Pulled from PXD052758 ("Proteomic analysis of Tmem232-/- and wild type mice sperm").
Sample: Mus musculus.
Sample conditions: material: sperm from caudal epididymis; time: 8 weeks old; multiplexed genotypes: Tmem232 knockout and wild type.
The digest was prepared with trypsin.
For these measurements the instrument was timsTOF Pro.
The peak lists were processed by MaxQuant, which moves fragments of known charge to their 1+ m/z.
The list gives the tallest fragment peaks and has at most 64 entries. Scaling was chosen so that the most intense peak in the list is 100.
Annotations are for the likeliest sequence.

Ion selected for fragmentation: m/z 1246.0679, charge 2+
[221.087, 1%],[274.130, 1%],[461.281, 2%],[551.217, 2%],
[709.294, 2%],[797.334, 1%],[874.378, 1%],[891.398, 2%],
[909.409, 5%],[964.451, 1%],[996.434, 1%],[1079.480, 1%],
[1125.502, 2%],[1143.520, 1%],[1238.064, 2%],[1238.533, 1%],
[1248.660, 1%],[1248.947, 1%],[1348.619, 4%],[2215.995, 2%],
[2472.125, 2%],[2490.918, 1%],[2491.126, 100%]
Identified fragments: 964.451 y10, 1079.480 y11, 1348.619 y14, 709.294 b6, 909.409 b8, 996.434 b9, 1143.520 b10, 891.398 b8-H2O, 1125.502 b10-H2O, 2491.126 p
Candidate: YC[Carbamidomethyl]INSASLSFTPADSSEAEGSGIK (0.90)
Precursor error: -0.3 ppm
Matched intensity: 87%
Bond coverage: 6 of 23
From protein: Methionine-R-sulfoxide reductase B3, mitochondrial (Msrb3, Q8BU85)
Neutral mass: 2490.121 Da
Order not fixed by the main ion series: Y1-A6, S7-L8, T11-A13, S15-K24